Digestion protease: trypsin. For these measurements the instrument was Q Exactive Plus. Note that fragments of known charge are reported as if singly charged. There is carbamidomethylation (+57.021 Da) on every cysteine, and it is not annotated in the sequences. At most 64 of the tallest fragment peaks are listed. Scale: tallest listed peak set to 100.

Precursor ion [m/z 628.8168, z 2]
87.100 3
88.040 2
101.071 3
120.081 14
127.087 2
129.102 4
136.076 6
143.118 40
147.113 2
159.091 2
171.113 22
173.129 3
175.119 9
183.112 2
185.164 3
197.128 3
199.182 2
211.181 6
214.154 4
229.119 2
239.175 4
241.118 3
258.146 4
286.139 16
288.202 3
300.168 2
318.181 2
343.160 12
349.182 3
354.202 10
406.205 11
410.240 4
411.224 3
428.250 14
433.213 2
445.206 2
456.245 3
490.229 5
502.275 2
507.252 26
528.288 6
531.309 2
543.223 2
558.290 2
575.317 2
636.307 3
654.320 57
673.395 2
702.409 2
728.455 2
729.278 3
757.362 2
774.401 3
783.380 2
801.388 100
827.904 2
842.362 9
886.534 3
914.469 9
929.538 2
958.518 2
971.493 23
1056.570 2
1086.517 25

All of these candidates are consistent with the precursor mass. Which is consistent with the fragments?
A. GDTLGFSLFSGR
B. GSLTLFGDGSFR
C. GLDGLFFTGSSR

GLDGLFFTGSSR, option C.

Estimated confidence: 99%
What each peak is:
mz,ion
88.04,D immonium
120.08,F immonium
143.12,a(2)
171.11,b(2)
175.12,y(1)
229.12,internal LD
258.15,a(3)
286.14,b(3)
318.18,internal GLF
343.16,b(4)
349.18,y(3)
406.21,y(4)
428.25,a(5)
456.25,b(5)
490.23,y(5)-NH3
507.25,y(5)
636.31,y(6)-H2O
654.32,y(6)
783.38,y(7)-H2O
801.39,y(7)
914.47,y(8)
971.49,y(9)
1086.52,y(10)